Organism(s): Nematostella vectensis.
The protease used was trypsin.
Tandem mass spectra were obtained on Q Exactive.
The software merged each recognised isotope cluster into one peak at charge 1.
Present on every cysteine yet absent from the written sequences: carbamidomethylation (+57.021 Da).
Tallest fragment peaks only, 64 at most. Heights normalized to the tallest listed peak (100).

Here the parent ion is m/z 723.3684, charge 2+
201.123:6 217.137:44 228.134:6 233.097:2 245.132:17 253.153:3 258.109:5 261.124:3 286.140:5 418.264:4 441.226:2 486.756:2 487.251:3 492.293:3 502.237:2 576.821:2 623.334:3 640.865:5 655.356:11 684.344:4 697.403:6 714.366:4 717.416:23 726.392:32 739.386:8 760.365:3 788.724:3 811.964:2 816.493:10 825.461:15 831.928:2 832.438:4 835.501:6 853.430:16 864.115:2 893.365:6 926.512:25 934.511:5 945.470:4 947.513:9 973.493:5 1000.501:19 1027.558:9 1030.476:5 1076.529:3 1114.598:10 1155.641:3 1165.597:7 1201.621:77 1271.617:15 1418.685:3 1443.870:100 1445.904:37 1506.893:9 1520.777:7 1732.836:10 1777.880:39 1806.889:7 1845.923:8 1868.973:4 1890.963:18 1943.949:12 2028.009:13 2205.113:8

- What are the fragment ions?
  492.29 → y(4)
655.36 → y(5) +Y
726.39 → y(6) +A
825.46 → y(7) +V
926.51 → y(8) +T
1027.56 → y(9) +T
1114.60 → y(10) +S
1201.62 → y(11) +S
245.13 → b(2) +MI
502.24 → b(5)-H2O
217.14 → a(2)
714.37 → precursor-H2O++

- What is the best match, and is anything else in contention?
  {"MISSTTVAYFLGR": "90%"}

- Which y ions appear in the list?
  y4, y5, y6, y7, y8, y9, y10 and y11.

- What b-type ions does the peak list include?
  b2.

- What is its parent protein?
  Glycine--tRNA ligase (NEMVEDRAFT_v1g162025, A7RRU7), residues 346 to 358.